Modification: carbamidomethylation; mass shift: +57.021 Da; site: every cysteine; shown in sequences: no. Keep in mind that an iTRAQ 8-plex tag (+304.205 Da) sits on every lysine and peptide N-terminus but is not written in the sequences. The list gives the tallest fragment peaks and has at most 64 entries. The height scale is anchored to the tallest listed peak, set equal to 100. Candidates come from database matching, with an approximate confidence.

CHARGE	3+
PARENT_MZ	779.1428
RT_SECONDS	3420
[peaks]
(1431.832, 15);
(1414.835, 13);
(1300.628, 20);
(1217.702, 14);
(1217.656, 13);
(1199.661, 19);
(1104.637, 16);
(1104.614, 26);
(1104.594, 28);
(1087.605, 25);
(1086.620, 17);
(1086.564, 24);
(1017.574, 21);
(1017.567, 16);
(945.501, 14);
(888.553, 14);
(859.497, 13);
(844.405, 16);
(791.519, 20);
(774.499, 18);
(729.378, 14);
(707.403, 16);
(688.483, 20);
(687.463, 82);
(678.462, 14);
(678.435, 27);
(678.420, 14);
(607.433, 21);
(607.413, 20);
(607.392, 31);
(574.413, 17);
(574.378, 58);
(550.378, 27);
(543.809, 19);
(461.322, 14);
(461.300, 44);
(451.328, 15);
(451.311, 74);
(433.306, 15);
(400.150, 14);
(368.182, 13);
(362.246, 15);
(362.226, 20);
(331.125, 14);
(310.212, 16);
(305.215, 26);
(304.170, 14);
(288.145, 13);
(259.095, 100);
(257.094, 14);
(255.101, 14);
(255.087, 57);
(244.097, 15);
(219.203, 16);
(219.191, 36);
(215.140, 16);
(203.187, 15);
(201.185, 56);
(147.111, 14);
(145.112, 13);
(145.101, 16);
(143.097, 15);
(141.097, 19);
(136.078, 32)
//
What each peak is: 451.311 = y1, 550.378 = y2, 607.413 = y3, 678.435 = y4, 791.519 = y5, 362.226 = b1, 461.300 = b2, 574.378 = b3, 687.463 = b4, 774.499 = b5, 888.553 = b6, 1017.574 = b7, 1104.614 = b8, 1217.702 = b9, 1431.832 = b11, 1086.620 = b8-H2O, 1087.605 = b8-NH3, 1199.661 = b9-H2O, 1414.835 = b11-NH3, 433.306 = a2
Sequence: GVLISNESILTLLAGVK (confidence 99%)
Chemical formula: C92[13C]14H187N25[15N]2O30; Calculated mass: 2334.4348 Da; Mass error: -12.1 ppm; Backbone bonds with an ion: 15 of 16; Order not fixed by the main ion series: L10-T11

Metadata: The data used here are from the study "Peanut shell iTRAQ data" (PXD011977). The sample material stems from Arachis hypogaea. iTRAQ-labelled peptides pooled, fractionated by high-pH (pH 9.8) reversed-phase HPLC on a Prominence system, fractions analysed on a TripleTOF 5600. Proteolytic enzyme: trypsin. Acquired on TripleTOF 5600.